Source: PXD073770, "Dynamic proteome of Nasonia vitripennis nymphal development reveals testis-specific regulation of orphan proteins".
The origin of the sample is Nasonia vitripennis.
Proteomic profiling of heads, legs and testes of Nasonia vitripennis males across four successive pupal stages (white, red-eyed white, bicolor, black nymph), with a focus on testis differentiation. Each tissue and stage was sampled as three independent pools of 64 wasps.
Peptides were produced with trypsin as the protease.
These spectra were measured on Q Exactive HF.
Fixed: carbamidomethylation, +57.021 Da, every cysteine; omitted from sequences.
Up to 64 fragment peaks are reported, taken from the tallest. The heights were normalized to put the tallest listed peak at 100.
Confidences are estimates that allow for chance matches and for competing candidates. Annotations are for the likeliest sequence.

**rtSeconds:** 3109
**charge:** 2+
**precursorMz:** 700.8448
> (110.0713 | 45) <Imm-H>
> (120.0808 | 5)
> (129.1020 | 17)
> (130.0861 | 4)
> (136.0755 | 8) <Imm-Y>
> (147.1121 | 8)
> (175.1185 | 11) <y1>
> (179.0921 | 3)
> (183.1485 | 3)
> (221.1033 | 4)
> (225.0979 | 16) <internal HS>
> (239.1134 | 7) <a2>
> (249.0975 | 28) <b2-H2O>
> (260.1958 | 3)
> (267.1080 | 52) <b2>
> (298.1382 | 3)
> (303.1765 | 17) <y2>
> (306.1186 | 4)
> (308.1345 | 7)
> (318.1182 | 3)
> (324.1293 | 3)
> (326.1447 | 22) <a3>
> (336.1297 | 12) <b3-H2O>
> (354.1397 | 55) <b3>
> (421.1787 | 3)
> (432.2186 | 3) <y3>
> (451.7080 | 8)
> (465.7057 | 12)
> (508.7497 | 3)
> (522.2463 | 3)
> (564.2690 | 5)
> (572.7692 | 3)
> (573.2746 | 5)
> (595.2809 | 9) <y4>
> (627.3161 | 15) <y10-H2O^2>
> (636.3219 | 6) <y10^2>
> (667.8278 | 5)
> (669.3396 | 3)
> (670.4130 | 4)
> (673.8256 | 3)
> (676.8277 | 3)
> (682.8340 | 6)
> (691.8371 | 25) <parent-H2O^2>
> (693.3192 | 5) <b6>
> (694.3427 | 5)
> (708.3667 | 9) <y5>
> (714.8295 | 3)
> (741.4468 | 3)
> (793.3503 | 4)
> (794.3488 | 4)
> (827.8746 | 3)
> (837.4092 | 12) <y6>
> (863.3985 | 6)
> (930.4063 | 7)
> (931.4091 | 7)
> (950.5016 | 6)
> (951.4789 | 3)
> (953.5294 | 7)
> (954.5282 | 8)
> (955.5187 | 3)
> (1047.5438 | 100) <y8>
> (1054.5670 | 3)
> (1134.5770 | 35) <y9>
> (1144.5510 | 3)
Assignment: (ac)-SHSPIEIYEQR
Match confidence: 0.99
Formula: C61H93N17O21; Precursor error: +1.3 ppm; Explained intensity: 70%; Cleavages seen: 9 of 10; Species: Nasonia vitripennis; Residues the ladder does not order: P4-I5
Looks chimeric with: SADFRSEHITPDAPEAIIK (3+), giving y1 (147.11); y2 (260.20); y6 (670.41); y7 (741.45); b7 (793.35); b8 (930.41); y9 (953.53)